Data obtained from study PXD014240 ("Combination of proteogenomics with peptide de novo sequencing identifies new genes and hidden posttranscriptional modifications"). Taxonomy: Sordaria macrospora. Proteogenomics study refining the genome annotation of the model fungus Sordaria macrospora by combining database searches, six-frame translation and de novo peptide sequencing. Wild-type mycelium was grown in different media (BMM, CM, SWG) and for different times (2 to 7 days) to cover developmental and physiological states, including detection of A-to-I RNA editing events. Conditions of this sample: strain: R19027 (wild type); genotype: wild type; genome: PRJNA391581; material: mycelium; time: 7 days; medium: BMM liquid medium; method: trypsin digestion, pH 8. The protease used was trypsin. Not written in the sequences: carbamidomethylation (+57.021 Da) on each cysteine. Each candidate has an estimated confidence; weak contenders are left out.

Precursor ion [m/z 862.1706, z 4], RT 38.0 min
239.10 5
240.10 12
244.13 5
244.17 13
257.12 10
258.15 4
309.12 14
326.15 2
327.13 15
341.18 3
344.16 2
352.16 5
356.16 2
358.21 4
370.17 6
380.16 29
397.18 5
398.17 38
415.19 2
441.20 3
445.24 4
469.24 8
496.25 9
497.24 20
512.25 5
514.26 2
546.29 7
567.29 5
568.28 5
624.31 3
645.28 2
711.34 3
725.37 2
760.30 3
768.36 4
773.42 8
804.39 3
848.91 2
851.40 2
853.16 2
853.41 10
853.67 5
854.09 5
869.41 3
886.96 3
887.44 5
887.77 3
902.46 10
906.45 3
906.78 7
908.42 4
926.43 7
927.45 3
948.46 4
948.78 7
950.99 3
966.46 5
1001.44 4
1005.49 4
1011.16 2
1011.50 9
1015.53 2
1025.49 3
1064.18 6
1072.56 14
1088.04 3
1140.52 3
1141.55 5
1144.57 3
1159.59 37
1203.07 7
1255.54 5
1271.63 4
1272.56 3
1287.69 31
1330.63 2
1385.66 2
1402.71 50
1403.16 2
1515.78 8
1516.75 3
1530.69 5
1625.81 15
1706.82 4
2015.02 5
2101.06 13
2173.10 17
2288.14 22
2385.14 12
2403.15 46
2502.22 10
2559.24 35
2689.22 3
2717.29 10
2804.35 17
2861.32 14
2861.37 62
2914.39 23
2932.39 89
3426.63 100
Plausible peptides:
* QQSAVAGSGTGVDDASNKEQIN(+0.98)KSGLENLTSNPK (confidence 0.98)
Elemental formula: C140H233N43O58
Backbone bonds with an ion: 28 of 33
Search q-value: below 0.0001
Measured neutral mass: 3444.653 Da
Annotation: 240.10 is b2-NH3; 244.13 is N(+0.98)K internal; 244.17 is y2; 257.12 is b2; 258.15 is KE internal; 326.15 is b3-H2O; 327.13 is b3-NH3; 341.18 is y3-NH3; 344.16 is b3; 358.21 is y3; 397.18 is b4-H2O; 398.17 is b4-NH3; 415.19 is b4; 445.24 is y4; 496.25 is b5-H2O; 497.24 is b5-NH3; 514.26 is b5; 546.29 is y5; 567.29 is b6-H2O; 568.28 is b6-NH3; 624.31 is b7-H2O; 711.34 is b8-H2O; 768.36 is b9-H2O; 773.42 is y7; 869.41 is b10-H2O; 886.96 is y16^2; 887.44 is y25^3; 902.46 is y8; 906.45 is y26^3; 926.43 is b11-H2O; 950.99 is y17^2; 1011.16 is y30^3; 1015.53 is y9; 1025.49 is b12-H2O; 1072.56 is y10; 1140.52 is b13-H2O; 1144.57 is y21^2; 1159.59 is y11; 1255.54 is b14-H2O; 1271.63 is y24-NH3^2; 1287.69 is y12; 1330.63 is y25^2; 1402.71 is y13; 1515.78 is y14; 2015.02 is y18; 2173.10 is y20; 2288.14 is y21; 2385.14 is y22-H2O; 2403.15 is y22; 2502.22 is y23; 2559.24 is y24; 2717.29 is y26; 2804.35 is y27; 2861.37 is y28; 2914.39 is y29-H2O; 2932.39 is y29